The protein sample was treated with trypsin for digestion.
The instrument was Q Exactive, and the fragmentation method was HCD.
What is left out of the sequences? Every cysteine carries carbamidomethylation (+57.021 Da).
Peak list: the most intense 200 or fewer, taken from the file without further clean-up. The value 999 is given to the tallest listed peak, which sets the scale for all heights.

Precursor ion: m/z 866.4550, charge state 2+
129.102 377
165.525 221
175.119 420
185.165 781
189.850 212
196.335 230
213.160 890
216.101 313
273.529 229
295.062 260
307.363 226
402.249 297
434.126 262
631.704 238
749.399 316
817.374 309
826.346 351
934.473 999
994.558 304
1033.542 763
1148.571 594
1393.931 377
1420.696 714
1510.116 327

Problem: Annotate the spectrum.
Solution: y1 +R (175.119) | y3 +QV (402.249) | y6 +AFE (749.399) | y8 +GQ (934.473) | y9 +V (1033.542) | y10 +D (1148.571) | y13 +GSQ (1420.696) | b2 +VL (213.160) | a2 (185.165)

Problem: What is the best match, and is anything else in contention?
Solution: VLVGSQDVGQAFEQVR
Certainty: 99%

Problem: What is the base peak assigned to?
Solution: m/z 934.473 is y8: the last 8 residues (GQAFEQVR), charge 1+.

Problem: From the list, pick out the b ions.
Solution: b2.